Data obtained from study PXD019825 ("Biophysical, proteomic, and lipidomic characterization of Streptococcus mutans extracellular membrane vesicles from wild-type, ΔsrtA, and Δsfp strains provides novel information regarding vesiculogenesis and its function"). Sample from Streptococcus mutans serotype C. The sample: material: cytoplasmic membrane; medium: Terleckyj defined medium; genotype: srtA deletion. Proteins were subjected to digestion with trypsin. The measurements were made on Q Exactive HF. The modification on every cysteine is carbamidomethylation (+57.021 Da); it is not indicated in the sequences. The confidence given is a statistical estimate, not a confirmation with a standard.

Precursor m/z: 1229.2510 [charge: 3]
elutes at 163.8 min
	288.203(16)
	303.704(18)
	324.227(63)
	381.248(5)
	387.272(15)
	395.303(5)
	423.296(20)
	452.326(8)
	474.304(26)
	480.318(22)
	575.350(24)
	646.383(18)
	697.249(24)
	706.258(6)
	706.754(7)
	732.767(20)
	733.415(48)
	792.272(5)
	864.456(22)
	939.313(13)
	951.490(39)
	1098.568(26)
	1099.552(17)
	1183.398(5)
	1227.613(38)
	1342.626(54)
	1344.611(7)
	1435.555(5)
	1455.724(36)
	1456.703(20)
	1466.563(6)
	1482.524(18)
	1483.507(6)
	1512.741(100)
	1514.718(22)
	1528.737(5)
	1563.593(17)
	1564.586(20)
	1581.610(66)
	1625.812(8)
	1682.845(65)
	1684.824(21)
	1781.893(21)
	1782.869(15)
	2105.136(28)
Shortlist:
1. WAGMCGEM(+15.99)AGDQTAVPLLVGIGLDEFSMSATSVLR (fairly high, 85%)
2. WAGM(+15.99)CGEMAGDQTAVPLLVGIGLDEFSMSATSVLR (very low, 15%)
Mods: oxidation on M8
Mass error: +0.4 ppm
Cleavages seen: 20 of 34
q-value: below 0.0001
Source protein: Phosphoenolpyruvate-protein phosphotransferase (ptsI, P45595)
Protein positions: 502-536
Protein's organism: Streptococcus mutans
Assigned peaks (best match):
	288.203(16) [y2]
	303.704(18) [none]
	324.227(63) [internal-PLL]
	381.248(5) [internal-AVPL]
	387.272(15) [y3]
	395.303(5) [none]
	423.296(20) [internal-VPLL]
	452.326(8) [none]
	474.304(26) [y4]
	480.318(22) [internal-PLLVG]
	575.350(24) [y5]
	646.383(18) [y6]
	697.249(24) [none]
	706.258(6) [none]
	706.754(7) [none]
	732.767(20) [none]
	733.415(48) [y7]
	792.272(5) [b7]
	864.456(22) [y8]
	939.313(13) [b8]
	951.490(39) [y9]
	1098.568(26) [y10]
	1099.552(17) [none]
	1183.398(5) [none]
	1227.613(38) [y11]
	1342.626(54) [y12]
	1344.611(7) [none]
	1435.555(5) [none]
	1455.724(36) [y13]
	1456.703(20) [none]
	1466.563(6) [none]
	1482.524(18) [b14]
	1483.507(6) [none]
	1512.741(100) [y14]
	1514.718(22) [none]
	1528.737(5) [none]
	1563.593(17) [b15-H2O]
	1564.586(20) [b15-NH3]
	1581.610(66) [b15]
	1625.812(8) [y15]
	1682.845(65) [y16]
	1684.824(21) [none]
	1781.893(21) [y17]
	1782.869(15) [none]
	2105.136(28) [y20]